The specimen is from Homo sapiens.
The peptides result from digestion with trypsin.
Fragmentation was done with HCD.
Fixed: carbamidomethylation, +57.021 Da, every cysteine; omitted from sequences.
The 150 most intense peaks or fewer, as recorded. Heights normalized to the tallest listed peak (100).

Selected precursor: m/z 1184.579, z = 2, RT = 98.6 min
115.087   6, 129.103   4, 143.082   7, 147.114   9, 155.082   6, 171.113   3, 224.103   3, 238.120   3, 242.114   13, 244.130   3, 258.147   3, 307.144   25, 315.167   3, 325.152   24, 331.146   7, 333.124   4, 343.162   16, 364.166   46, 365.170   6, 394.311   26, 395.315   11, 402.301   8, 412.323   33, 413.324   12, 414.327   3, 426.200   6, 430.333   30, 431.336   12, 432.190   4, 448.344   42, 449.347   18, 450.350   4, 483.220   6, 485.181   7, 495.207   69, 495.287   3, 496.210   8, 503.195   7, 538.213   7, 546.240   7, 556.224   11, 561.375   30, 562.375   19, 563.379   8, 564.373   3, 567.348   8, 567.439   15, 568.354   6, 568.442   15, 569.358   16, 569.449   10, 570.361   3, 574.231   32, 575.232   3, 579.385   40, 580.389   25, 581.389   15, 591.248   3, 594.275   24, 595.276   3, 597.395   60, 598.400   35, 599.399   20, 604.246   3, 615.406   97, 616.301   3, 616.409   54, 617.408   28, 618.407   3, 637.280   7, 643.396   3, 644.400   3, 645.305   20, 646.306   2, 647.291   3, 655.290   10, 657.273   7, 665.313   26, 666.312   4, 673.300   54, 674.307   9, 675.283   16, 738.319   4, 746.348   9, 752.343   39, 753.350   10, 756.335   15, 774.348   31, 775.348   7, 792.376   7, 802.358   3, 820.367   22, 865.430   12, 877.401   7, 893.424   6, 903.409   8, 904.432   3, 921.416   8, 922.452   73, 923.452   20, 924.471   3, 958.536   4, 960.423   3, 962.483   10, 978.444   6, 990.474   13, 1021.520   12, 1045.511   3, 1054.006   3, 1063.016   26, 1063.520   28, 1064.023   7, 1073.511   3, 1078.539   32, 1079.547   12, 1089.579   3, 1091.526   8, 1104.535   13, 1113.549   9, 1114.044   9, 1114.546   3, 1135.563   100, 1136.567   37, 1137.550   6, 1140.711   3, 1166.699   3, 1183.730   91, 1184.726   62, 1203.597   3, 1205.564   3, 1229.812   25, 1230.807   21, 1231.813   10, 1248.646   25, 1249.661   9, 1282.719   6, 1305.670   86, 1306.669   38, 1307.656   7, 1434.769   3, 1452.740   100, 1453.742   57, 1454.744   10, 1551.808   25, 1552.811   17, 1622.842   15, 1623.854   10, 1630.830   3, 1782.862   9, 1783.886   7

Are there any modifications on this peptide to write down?
Yes, modified as follows: carbamylation on the N-terminus.

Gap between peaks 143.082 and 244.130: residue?
The gap is 101.048, which matches threonine (T), residue mass 101.048.

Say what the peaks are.
a1 115.087 | y1-H2O 129.103 | b1 143.082 | y1 147.114 | internal PG 155.082 | internal AV 171.113 | internal PGS-H2O 224.103 | internal PGS 242.114 | b2 244.130 | internal GLS 258.147 | y2 307.144 | internal CAV 331.146 | internal TCA 333.124 | internal TPGS 343.162 | y3 364.166 | y3 M+1 365.170 | internal TCAV 432.190 | y4 495.207 | y4 M+1 496.210 | internal PGSTC 503.195 | internal PGSTCA 574.231 | internal PGSTCA M+1 575.232 | y5 594.275 | y5 M+1 595.276 | y6 665.313 | y6 M+1 666.312 | y7 752.343 | y7 M+1 753.350 | y8 865.430 | y9 922.452 | y9 M+1 923.452 | y10 1021.520 | y22-H2O++ 1054.006 | y22++ 1063.016 | y22++ M+1 1063.520 | y22++ M+2 1064.023 | y11 1078.539 | y11 M+1 1079.547 | y23-H2O++ 1104.535 | y23++ 1113.549 | y23++ M+1 1114.044 | y23++ M+2 1114.546 | y12 1135.563 | y12 M+1 1136.567 | y13 1248.646 | y14 1305.670 | y14 M+1 1306.669 | y15 1452.740 | y15 M+1 1453.742 | y15 M+2 1454.744 | y16 1551.808 | y16 M+1 1552.811 | y17 1622.842 | y17 M+1 1623.854 | y18 1782.862

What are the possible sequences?
[Carbamyl]-VTPGSTCAVFGLGGVGLSAVMGCK
Posterior probability: 99%

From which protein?
All-trans-retinol dehydrogenase [NAD(+)] ADH4 (ADH4, P08319), residues 195 to 218; number of other genes with the same peptide: 1.

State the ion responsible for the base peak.
m/z 1135.563 = y12; the last 12 residues (GGVGLSAVMGCK), charge 1+.

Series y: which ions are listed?
y1, y2, y3, y4, y5, y6, y7, y8, y9, y10, y11, y12, y13, y14, y15, y16, y17, y18, y22 and y23.